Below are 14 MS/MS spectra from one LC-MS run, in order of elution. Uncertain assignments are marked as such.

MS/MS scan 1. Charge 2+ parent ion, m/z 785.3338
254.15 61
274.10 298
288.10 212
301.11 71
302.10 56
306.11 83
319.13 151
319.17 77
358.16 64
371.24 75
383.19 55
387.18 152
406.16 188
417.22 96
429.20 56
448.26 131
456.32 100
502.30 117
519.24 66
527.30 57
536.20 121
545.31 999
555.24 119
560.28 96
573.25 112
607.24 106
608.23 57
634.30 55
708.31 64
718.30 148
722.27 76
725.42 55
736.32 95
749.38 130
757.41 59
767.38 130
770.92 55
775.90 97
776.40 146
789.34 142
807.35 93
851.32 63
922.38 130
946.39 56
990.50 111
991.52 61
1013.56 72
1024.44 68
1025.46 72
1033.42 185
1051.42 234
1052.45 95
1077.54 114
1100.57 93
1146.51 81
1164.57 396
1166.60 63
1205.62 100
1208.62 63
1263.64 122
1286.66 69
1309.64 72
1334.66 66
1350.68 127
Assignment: TVAGDEYADELSADN - firm, 99%
Modifications: none
Bonds covered: 7 of 14
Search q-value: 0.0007
Identified fragments: 319.13 y3+, 406.16 y4+, 519.24 y5+, 573.25 b6+, 736.32 b7+, 807.35 b8+, 922.38 b9+, 1051.42 b10+, 301.11 y3-H2O+, 302.10 y3-NH3+, 254.15 b3-H2O+, 555.24 b6-H2O+, 718.30 b7-H2O+, 789.34 b8-H2O+, 1033.42 b10-H2O+, 1146.51 b11-H2O+, 274.10 SAD internal, 358.16 DEL internal, 429.20 ADEL internal

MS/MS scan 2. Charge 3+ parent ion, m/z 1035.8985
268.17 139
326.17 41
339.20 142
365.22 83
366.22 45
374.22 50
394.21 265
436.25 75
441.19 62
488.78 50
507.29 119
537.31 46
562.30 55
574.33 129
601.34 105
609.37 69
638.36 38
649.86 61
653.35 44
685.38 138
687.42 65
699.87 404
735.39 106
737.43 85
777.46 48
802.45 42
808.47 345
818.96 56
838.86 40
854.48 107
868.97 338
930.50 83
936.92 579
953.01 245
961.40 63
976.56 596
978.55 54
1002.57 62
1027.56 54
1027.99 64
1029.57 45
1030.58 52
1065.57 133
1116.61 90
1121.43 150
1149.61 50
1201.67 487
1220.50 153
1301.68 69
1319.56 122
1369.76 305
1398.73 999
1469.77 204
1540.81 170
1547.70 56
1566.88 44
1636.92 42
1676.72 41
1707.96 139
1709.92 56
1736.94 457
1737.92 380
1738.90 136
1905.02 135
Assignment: GAAPK[Methyl]AQVAPAPQPAPVAAPGQSVQDISLQAR - fair, 80%
Identified fragments: 374.22 y3+, 574.33 y5+, 687.42 y6+, 802.45 y7+, 930.50 y8+, 1029.57 y9+, 1116.61 y10+, 1301.68 y12+, 1398.73 y13+, 699.87 y13++, 1469.77 y14+, 735.39 y14++, 1540.81 y15+, 1736.94 y17+, 868.97 y17++, 1905.02 y19+, 953.01 y19++, 1065.57 y21++, 1149.61 y23++, 638.36 b7+, 737.43 b8+, 808.47 b9+, 976.56 b11+, 488.78 b11++, 537.31 b12++, 1201.67 b13+, 601.34 b13++, 649.86 b14++, 1369.76 b15+, 685.38 b15++, 1636.92 b18+, 818.96 b18++, 1707.96 b19+, 854.48 b19++, 268.17 VAP internal, 339.20 VAPA internal, 365.22 PAPV internal, 394.21 PAPQ internal, 436.25 PAPVA internal, 507.29 PAPVAA internal, 562.30 PAPQPA internal, 609.37 PK[Methyl]AQVA internal, 1030.58 y9+ 13C

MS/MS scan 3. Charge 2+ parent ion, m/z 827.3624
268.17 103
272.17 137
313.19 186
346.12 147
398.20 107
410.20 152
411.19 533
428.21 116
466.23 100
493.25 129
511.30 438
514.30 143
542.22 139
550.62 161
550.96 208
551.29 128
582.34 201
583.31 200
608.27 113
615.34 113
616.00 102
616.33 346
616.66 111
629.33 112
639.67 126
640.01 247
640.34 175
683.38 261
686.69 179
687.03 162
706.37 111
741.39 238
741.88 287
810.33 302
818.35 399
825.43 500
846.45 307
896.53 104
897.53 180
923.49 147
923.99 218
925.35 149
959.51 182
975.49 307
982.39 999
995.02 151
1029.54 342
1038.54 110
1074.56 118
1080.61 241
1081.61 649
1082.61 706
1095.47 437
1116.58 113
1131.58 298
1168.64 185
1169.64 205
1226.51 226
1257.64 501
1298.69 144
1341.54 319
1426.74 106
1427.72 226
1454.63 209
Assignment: QALDMLGDSDD[Carbamidomethyl]FNR - speculative, 35%
Identified fragments: 608.27 y4+, 810.33 y6+, 982.39 y8+, 1095.47 y9+, 1226.51 y10+, 1341.54 y11+, 1454.63 y12+, 313.19 b3+, 428.21 b4+, 410.20 b4-H2O+, 411.19 b4-NH3+, 542.22 b5-NH3+, 818.35 precursor-H2O++

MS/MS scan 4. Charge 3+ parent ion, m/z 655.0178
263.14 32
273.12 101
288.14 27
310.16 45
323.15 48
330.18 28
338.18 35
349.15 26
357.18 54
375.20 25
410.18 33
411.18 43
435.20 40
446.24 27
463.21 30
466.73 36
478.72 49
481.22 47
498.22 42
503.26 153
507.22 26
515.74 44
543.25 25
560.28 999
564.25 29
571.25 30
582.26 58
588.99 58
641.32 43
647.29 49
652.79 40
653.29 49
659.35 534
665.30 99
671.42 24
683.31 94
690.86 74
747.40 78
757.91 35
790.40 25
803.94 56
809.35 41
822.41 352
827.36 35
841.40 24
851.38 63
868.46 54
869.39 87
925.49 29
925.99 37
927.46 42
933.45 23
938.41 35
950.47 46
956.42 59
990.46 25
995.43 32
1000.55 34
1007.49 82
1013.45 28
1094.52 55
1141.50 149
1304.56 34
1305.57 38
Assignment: LNELIVK[Biotin]HTGQSIER - tentative, 40%
Identified fragments: 790.40 y7+, 927.46 y8+, 641.32 y9++, 690.86 y10++, 747.40 y11++, 803.94 y12++, 868.46 y13++, 925.49 y14++, 357.18 b3+, 925.99 y14++ 13C

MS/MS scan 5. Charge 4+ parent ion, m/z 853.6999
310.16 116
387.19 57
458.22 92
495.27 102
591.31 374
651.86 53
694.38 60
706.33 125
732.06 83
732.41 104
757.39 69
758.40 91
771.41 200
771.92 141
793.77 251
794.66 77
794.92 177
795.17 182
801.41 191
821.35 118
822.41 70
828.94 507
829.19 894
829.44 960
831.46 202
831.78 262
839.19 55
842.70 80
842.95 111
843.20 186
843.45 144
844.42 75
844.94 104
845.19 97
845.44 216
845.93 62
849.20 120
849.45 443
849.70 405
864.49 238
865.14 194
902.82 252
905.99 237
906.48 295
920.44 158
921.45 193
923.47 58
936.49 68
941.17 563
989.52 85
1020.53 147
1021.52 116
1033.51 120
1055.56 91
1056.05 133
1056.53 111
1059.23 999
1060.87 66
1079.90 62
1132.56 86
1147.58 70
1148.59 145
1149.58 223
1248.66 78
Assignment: VHK[Biotin]DDVLGQLNRPATPAAPAQPAGPRPNAAR - tentative, 40%
Identified fragments: 651.86 y13++, 771.41 y16++, 905.99 y19++, 694.38 y21+++, 732.06 y22+++, 793.77 y24+++, 831.46 y25+++, 864.49 y26+++, 902.82 y27+++, 941.17 y28+++, 1059.23 y29+++, 794.66 y29++++, 828.94 y30++++, 591.31 b3+, 706.33 b4+, 821.35 b5+, 920.44 b6+, 1033.51 b7+, 801.41 b12++, 1055.56 b18++, 1079.90 b30+++, 989.52 y10-NH3+, 495.27 y10-NH3++, 849.20 precursor-H2O++++, 849.45 precursor-NH3++++, 829.19 y30++++ 13C, 829.44 y30++++ 13C2, 849.70 precursor-NH3++++ 13C, 906.48 y19++ 13C, 1056.05 b18++ 13C

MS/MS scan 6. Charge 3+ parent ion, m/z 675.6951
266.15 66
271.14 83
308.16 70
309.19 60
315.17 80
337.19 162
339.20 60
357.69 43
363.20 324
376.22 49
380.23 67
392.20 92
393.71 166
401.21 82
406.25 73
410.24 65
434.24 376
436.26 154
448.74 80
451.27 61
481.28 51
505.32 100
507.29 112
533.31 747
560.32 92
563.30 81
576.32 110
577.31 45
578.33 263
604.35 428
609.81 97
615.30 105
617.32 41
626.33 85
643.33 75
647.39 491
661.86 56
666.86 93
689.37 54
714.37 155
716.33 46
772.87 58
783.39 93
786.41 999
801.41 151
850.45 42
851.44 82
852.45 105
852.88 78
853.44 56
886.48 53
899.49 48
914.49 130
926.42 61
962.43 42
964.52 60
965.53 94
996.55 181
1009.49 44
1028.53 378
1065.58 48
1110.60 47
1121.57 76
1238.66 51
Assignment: RGC[Carbamidomethyl]QIVSINPLPETGLNR picked at isotope +1 - firm, 99%
Modifications: carbamidomethylation on C3
Bonds covered: 8 of 17
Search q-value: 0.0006
Identified fragments: 560.32 y5+, 786.41 y7+, 393.71 y7++, 899.49 y8+, 996.55 y9+, 1110.60 y10+, 615.30 b5+, 308.16 b5++, 714.37 b6+, 357.69 b6++, 801.41 b7+, 401.21 b7++, 914.49 b8+, 1028.53 b9+, 563.30 b10++, 1238.66 b11+, 783.39 b7-H2O+, 392.20 b7-H2O++, 448.74 b8-H2O++, 315.17 SIN internal

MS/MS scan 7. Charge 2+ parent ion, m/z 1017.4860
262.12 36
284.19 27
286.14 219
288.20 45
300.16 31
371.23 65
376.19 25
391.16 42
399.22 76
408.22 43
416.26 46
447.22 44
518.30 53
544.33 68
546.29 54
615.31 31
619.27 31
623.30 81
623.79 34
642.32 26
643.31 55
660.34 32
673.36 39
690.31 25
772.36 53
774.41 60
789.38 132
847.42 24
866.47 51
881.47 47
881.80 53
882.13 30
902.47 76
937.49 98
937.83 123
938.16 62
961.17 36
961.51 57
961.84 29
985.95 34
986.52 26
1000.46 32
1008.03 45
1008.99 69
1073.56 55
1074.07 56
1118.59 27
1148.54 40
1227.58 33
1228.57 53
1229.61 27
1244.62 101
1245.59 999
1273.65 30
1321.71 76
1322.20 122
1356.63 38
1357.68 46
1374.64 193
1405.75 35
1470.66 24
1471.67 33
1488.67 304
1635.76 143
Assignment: VADLFNEPMN[Deamidated]QTEQQLR - firm, 98%
Modifications: deamidation on N10
Bonds covered: 12 of 16
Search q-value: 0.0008
Identified fragments: 288.20 y2+, 416.26 y3+, 544.33 y4+, 673.36 y5+, 774.41 y6+, 902.47 y7+, 1148.54 y9+, 1245.59 y10+, 623.30 y10++, 1374.64 y11+, 1488.67 y12+, 1635.76 y13+, 286.14 b3+, 399.22 b4+, 546.29 b5+, 660.34 b6+, 789.38 b7+, 1227.58 y10-H2O+, 1228.57 y10-NH3+, 1356.63 y11-H2O+, 1470.66 y12-H2O+, 1471.67 y12-NH3+, 642.32 b6-H2O+, 643.31 b6-NH3+, 772.36 b7-NH3+, 1000.46 b9-NH3+, 371.23 a4+, 518.30 a5+, 262.12 FN internal, 300.16 ADL internal, 376.19 DLF internal, 391.16 FNE internal, 447.22 ADLF internal

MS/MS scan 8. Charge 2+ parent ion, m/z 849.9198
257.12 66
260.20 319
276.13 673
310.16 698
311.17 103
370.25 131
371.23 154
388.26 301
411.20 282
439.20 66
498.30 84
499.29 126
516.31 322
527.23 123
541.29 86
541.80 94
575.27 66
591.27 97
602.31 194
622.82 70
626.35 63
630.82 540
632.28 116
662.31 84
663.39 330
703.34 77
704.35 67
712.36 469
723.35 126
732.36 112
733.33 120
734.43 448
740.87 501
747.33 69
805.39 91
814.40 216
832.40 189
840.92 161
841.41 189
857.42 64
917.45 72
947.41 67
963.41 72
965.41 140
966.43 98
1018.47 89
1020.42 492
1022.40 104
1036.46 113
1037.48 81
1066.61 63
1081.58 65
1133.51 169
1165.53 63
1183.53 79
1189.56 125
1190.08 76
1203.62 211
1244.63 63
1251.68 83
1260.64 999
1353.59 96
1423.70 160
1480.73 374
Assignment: AFGYGK[Biotin]DAFQQIK - tentative, 45%
Identified fragments: 260.20 y2+, 388.26 y3+, 516.31 y4+, 663.39 y5+, 734.43 y6+, 1203.62 y8+, 602.31 y8++, 1260.64 y9+, 630.82 y9++, 1423.70 y10+, 712.36 y10++, 1480.73 y11+, 740.87 y11++, 814.40 y12++, 276.13 b3+, 439.20 b4+, 965.41 b7+, 1036.46 b8+, 1183.53 b9+, 370.25 y3-H2O+, 371.23 y3-NH3+, 498.30 y4-H2O+, 499.29 y4-NH3+, 732.36 y11-NH3++, 947.41 b7-H2O+, 411.20 a4+, 840.92 precursor-H2O++, 841.41 precursor-NH3++, 257.12 QQ internal, 527.23 GK[Biotin]D internal, 575.27 YGK[Biotin] internal, 632.28 GYGK[Biotin] internal

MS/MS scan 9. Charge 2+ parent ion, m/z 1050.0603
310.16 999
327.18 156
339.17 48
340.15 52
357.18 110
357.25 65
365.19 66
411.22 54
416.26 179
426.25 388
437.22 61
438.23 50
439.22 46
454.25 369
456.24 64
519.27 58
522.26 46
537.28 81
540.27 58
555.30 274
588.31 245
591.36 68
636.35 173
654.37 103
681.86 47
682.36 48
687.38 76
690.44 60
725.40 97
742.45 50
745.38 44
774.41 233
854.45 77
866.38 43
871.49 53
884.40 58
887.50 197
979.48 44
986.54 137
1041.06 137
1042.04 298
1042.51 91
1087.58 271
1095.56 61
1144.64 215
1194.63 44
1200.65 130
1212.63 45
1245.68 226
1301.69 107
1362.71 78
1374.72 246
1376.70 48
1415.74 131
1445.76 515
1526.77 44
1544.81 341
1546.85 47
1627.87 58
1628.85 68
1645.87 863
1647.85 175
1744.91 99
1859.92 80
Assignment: K[Biotin]VTVAETGTVLSVGDGIAR - good, 90%
Modifications: biotinylation on K1
Bonds covered: 11 of 18
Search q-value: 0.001
Organism: Myxococcus xanthus
Identified fragments: 416.26 y4+, 588.31 y6+, 687.38 y7+, 774.41 y8+, 887.50 y9+, 1144.64 y12+, 1245.68 y13+, 1374.72 y14+, 1445.76 y15+, 1645.87 y17+, 454.25 b2+, 555.30 b3+, 654.37 b4+, 725.40 b5+, 854.45 b6+, 1212.63 b10+, 1627.87 y17-H2O+, 1628.85 y17-NH3+, 437.22 b2-NH3+, 537.28 b3-H2O+, 636.35 b4-H2O+, 1095.56 b9-H2O+, 1194.63 b10-H2O+, 327.18 a1+, 426.25 a2+, 1041.06 precursor-H2O++, 357.18 DGIA internal

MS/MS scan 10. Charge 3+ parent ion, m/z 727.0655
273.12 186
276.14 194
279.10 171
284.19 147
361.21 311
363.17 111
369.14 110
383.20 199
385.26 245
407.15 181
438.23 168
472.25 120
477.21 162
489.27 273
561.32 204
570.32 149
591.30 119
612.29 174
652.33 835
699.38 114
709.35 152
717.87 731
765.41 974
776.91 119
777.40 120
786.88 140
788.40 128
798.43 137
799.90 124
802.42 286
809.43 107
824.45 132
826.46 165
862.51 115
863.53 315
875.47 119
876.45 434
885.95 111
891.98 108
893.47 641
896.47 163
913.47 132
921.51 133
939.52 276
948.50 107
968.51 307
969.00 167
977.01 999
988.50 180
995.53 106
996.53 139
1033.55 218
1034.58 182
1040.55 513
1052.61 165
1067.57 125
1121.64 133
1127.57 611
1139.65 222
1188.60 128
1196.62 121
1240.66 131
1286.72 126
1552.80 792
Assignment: LLGNTKPGASLSFQLYQDVK - firm, 99%
Modifications: none
Bonds covered: 12 of 19
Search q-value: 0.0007
Identified fragments: 361.21 y3+, 489.27 y4+, 652.33 y5+, 765.41 y6+, 893.47 y7+, 1040.55 y8+, 1127.57 y9+, 1240.66 y10+, 1552.80 y14+, 776.91 y14++, 948.50 y17++, 977.01 y18++, 1033.55 y19++, 284.19 b3+, 939.52 b10+, 1052.61 b11+, 1139.65 b12+, 570.32 b12++, 1286.72 b13+, 472.25 y4-NH3+, 875.47 y7-H2O+, 876.45 y7-NH3+, 438.23 y7-H2O++, 921.51 b10-H2O+, 1121.64 b12-H2O+, 561.32 b12-H2O++, 699.38 b14-NH3++, 273.12 GNT internal, 276.14 FQ internal, 363.17 SFQ internal, 407.15 YQD internal

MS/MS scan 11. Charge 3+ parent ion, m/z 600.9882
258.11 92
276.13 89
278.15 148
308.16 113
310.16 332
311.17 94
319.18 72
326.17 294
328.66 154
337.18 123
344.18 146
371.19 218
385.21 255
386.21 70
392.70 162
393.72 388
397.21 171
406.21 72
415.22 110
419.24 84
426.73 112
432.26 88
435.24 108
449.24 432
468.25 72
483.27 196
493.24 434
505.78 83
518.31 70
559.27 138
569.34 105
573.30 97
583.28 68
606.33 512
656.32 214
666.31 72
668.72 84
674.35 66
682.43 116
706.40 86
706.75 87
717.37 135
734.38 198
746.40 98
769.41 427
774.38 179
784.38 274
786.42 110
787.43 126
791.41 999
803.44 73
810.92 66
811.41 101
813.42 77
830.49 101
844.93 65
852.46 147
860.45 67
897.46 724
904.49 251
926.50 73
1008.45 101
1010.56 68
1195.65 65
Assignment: IPGFK[Biotin]QLGQLSQMK - good, 90%
Modifications: biotinylation on K5
Bonds covered: 8 of 13
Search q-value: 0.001
Organism: Myxococcus xanthus
Identified fragments: 278.15 y2+, 406.21 y3+, 493.24 y4+, 606.33 y5+, 734.38 y6+, 791.41 y7+, 904.49 y8+, 769.41 b5+, 385.21 b5++, 897.46 b6+, 449.24 b6++, 1010.56 b7+, 505.78 b7++, 1195.65 b9+, 717.37 y6-NH3+, 774.38 y7-NH3+, 386.21 GQLS internal, 559.27 GFK[Biotin] internal, 656.32 PGFK[Biotin] internal, 784.38 PGFK[Biotin]Q internal

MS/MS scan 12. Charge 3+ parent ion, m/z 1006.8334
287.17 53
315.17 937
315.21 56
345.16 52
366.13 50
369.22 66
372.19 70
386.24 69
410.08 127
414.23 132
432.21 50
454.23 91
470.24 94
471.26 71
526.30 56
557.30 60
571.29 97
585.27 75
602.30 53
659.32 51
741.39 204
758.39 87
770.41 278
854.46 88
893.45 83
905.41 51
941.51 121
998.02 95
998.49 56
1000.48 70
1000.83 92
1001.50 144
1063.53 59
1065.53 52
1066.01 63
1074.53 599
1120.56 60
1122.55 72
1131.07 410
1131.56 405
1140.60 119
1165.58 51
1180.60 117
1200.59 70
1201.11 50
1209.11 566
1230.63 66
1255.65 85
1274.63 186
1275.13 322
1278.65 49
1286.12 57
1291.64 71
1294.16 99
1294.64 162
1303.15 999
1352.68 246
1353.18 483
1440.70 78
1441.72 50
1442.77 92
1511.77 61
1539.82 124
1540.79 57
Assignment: SNLVGMGVLPLQFEAGQDAQSLGLTGHEK plus a sodium ion in place of a proton (+21.982 Da), site not determined - good, 90%
Identified fragments: 470.24 y4+, 571.29 y5+, 741.39 y7+, 854.46 y8+, 941.51 y9+, 1140.60 y11+, 1255.65 y12+, 1440.70 y14+, 1511.77 y15+, 905.41 y17++, 1074.53 y20++, 1131.07 y21++, 1180.60 y22++, 1209.11 y23++, 1274.63 y24++, 1303.15 y25++, 1352.68 y26++, 315.17 b3+, 414.23 b4+, 471.26 b5+, 602.30 b6+, 659.32 b7+, 758.39 b8+, 1065.53 y20-H2O++, 1066.01 y20-NH3++, 1122.55 y21-NH3++, 1200.59 y23-NH3++, 1294.64 y25-NH3++, 454.23 b5-NH3+, 585.27 b6-NH3+, 287.17 a3+, 386.24 a4+, 1000.83 precursor-H2O+++, 345.16 VGMG internal, 1275.13 y24++ 13C, 1353.18 y26++ 13C

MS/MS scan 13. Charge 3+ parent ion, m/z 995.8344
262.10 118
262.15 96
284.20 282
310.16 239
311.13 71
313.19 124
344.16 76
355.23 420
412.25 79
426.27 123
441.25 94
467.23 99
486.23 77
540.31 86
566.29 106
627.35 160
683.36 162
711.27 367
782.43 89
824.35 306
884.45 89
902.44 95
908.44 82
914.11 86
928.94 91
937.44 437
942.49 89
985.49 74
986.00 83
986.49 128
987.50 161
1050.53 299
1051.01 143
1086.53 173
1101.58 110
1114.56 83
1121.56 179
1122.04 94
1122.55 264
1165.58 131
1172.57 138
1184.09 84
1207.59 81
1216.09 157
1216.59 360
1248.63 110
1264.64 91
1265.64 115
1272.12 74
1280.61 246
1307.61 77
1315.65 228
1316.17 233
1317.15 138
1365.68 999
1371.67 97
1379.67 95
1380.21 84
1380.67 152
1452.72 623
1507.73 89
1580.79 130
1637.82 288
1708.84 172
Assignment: LIQAQSTAAMLTTFNEVDMGEVM[Oxidation]ALRK picked at isotope +1 - fair, 65%; alternatively LIQAQSTAAMLTTFNEVDM[Oxidation]GEVMALRK picked at isotope +1 - speculative, 30%
Identified fragments under the best match: 1050.53 y9+, 1165.58 y10+, 1264.64 y11+, 1507.73 y13+, 928.94 y16++, 985.49 y17++, 1051.01 y18++, 1086.53 y19++, 1122.04 y20++, 1172.57 y21++, 1216.09 y22++, 1315.65 y24++, 1379.67 y25++, 355.23 b3+, 426.27 b4+, 1184.09 y22-CH4SO++, 1207.59 y22-NH3++, 313.19 IQA internal, 441.25 IQAQ internal, 1216.59 y22++ 13C, 1265.64 y11+ 13C

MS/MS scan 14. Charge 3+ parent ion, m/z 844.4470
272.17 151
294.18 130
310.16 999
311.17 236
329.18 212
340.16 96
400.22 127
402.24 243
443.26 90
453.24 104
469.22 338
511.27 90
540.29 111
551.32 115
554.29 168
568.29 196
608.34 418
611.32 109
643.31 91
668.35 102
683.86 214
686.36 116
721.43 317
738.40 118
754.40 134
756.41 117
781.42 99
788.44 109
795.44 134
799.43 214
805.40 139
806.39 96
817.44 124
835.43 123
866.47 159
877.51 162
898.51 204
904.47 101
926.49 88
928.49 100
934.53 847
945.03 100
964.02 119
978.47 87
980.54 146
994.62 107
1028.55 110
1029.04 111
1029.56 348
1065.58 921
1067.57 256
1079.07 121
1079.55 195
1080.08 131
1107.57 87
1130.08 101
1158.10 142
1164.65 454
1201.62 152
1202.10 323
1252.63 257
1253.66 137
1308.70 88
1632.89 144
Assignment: AGLSAATGGIVGGK[Biotin]VMGGVLGGTVFK picked at isotope +1 - good, 90%
Modifications: biotinylation on K14
Bonds covered: 14 of 25
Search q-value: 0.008
Identified fragments: 294.18 y2+, 551.32 y5+, 608.34 y6+, 721.43 y7+, 877.51 y9+, 934.53 y10+, 1065.58 y11+, 1164.65 y12+, 788.44 y14++, 1632.89 y15+, 866.47 y16++, 329.18 b4+, 400.22 b5+, 686.36 b9+, 799.43 b10+, 898.51 b11+, 683.86 b14++, 402.24 y8-NH3++, 311.17 b4-H2O+, 453.24 b6-H2O+, 554.29 b7-H2O+, 611.32 b8-H2O+, 668.35 b9-H2O+, 781.42 b10-H2O+, 469.22 GGK[Biotin] internal, 511.27 GK[Biotin]V internal, 568.29 VGGK[Biotin] internal

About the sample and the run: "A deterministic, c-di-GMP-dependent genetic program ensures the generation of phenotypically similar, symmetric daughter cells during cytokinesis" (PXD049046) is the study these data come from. The sample material stems from Myxococcus xanthus. Cells with biotin 100 µM and cephalexin 35 µg/ml for 4 h; RIPA lysis, streptavidin bead enrichment, on-bead trypsin digest, C18 desalting; nanoLC C18 40 min gradient, Orbitrap Exploris 480, data-dependent acquisition. Sample conditions: material: cells; treatment: biotin 100 µM and cephalexin 35 µg/ml; time: 4 h; medium: 1% CTT liquid medium; extract: streptavidin enrichment of biotinylated proteins, on-bead tryptic digest. Protease: trypsin. MS2 spectra: HCD, acquired on Orbitrap Exploris 480.